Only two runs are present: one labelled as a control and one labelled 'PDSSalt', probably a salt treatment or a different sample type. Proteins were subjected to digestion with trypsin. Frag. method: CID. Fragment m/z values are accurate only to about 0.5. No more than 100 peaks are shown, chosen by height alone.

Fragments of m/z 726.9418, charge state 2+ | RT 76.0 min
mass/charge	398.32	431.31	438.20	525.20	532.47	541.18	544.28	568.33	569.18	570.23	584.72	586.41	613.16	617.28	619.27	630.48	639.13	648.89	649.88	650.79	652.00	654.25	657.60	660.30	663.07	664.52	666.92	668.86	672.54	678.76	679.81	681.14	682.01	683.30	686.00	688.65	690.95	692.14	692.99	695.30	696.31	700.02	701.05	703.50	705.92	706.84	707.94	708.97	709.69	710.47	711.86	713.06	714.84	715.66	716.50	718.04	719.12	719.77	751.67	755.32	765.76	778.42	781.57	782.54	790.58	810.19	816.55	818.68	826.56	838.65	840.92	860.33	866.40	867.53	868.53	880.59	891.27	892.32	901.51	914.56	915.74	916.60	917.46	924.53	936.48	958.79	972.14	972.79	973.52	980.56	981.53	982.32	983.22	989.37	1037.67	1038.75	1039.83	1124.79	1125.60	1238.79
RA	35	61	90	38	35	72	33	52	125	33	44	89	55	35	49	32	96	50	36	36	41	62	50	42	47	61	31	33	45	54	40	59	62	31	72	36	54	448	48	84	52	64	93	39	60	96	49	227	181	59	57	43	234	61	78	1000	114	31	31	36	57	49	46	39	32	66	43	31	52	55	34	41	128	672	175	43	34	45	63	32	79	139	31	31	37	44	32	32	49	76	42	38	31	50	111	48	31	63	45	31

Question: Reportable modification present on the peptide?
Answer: None.

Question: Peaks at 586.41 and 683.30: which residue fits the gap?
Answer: Taking the difference yields 96.89, in agreement with proline (P), residue mass 97.05.

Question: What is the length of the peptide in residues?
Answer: 14 amino acid residues.

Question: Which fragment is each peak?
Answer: y4 431.31; y5 +I 544.28; y8 +PLL 867.53; y9 +I 980.56; y10 +G 1037.67; y11 +S 1124.79; b6 586.41; b7 +P 683.30; b6-H2O 568.33; b6-NH3 569.18; b8-H2O 778.42; precursor-H2O 2+ 718.04; b6-NH3 M+1 570.23; y8 M+1 868.53; y9 M+1 981.53; y10 M+1 1038.75; y11 M+1 1125.60

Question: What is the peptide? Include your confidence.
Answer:
1. QSLSGIPLLILGNK [high, 99%]

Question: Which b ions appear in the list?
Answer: b6 and b7.